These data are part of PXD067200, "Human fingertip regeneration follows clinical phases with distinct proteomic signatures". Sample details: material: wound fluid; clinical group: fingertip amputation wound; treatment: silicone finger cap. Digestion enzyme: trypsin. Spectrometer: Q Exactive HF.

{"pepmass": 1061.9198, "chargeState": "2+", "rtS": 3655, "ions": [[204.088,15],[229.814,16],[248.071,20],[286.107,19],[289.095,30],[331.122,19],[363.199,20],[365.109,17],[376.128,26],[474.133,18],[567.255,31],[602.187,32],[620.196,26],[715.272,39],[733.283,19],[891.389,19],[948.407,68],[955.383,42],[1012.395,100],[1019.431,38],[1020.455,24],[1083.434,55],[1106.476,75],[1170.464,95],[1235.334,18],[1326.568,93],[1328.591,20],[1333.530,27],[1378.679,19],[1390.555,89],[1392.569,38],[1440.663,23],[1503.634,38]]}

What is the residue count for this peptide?
Residue count: 19.

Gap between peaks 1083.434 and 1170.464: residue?
A gap of 87.030 fits serine (S), residue mass 87.032.

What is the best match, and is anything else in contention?
EDSC(cam)QLGYSAGPC(cam)MGM(ox)TSR (high)

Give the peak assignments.
m/z 248.07: SC(cam) internal
m/z 289.10: C(cam)Q internal
m/z 363.20: y3
m/z 376.13: SC(cam)Q internal
m/z 474.13: b4-H2O
m/z 567.26: y5
m/z 602.19: b5-H2O
m/z 620.20: b5
m/z 715.27: b6-H2O
m/z 733.28: b6
m/z 948.41: y9-CH4SO
m/z 955.38: y8
m/z 1012.40: y9
m/z 1019.43: y10-CH4SO
m/z 1083.43: y10
m/z 1106.48: y11-CH4SO
m/z 1170.46: y11
m/z 1333.53: y12
m/z 1390.56: y13
m/z 1503.63: y14

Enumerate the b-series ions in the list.
b5 and b6.

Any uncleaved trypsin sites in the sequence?
None present.

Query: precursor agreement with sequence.
Since the calculated m/z is 1061.9185, the error works out to +1.2 ppm.

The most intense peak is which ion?
Peak at m/z 1012.395, assigned y9: the last 9 residues (GPCMGMTSR), charge 1+.